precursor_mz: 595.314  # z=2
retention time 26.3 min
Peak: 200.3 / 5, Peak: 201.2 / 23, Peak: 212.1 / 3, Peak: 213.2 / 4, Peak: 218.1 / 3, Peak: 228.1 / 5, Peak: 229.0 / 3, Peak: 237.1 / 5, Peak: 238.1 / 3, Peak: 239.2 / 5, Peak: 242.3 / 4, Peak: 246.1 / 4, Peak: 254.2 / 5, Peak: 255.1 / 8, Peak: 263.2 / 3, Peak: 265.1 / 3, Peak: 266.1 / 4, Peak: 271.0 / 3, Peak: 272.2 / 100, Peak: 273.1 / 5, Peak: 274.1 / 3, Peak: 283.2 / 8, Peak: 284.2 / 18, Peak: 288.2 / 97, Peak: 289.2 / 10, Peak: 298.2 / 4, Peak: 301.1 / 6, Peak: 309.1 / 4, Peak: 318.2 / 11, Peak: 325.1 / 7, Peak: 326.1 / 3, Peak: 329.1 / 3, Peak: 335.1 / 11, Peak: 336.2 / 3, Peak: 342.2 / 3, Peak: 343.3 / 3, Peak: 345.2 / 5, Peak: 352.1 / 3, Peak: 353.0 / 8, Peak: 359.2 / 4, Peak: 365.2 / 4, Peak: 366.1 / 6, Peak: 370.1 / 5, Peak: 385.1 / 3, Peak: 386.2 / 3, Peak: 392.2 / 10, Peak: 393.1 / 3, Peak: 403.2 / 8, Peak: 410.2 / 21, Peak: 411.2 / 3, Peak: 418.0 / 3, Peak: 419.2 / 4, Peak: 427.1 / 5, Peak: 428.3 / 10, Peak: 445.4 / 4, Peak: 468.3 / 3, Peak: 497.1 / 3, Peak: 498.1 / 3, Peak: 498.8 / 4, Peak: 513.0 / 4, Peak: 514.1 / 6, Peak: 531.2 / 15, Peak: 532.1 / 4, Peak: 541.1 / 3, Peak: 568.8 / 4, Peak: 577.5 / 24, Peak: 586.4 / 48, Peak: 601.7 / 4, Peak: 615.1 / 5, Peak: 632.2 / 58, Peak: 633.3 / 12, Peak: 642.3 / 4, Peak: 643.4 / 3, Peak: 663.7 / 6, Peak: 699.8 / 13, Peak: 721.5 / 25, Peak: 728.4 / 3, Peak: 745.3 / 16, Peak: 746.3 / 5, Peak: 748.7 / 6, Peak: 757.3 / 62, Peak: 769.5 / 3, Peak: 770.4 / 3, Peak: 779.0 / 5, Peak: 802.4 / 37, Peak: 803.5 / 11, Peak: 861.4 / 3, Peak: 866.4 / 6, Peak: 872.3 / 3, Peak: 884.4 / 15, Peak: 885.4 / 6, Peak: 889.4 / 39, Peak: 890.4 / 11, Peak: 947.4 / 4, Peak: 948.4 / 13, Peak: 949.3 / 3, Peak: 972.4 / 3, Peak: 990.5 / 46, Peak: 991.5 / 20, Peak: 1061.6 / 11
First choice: QATSGLTQDIR
Est. probability: 0.99
Mods: none
Molecular formula: C48H84N16O19
Theoretical neutral mass: 1188.6099 Da
Matched intensity: 47%
Protein: Sec-independent protein translocase protein TatAc (tatAc, O31804)
Protein positions: 40-50
Marked peaks: 288.2 y2 | 403.2 y3 | 531.2 y4 | 632.2 y5 | 745.3 y6 | 802.4 y7 | 889.4 y8 | 990.5 y9 | 1061.6 y10 | 301.1 b3 | 728.4 y6-NH3 | 972.4 y9-H2O | 283.2 b3-H2O | 284.2 b3-NH3 | 370.1 b4-H2O | 427.1 b5-H2O | 642.3 b7-NH3 | 770.4 b8-NH3 | 884.4 b9-H2O | 586.4 prec-H2O^2 | 532.1 y4 isotope | 633.3 y5 isotope | 746.3 y6 isotope | 803.5 y7 isotope | 885.4 b9-H2O isotope | 890.4 y8 isotope | 991.5 y9 isotope

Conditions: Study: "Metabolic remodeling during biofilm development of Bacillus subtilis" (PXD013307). Origin (species): Bacillus subtilis subsp. subtilis NCIB 3610 = ATCC 6051 = DSM 10. The sample: strain: NCIB 3610; material: pellicle biofilm cells; time: 32 h. The protease used was trypsin. Fragmentation | HCD. Fragment tolerance: 0.5 m/z.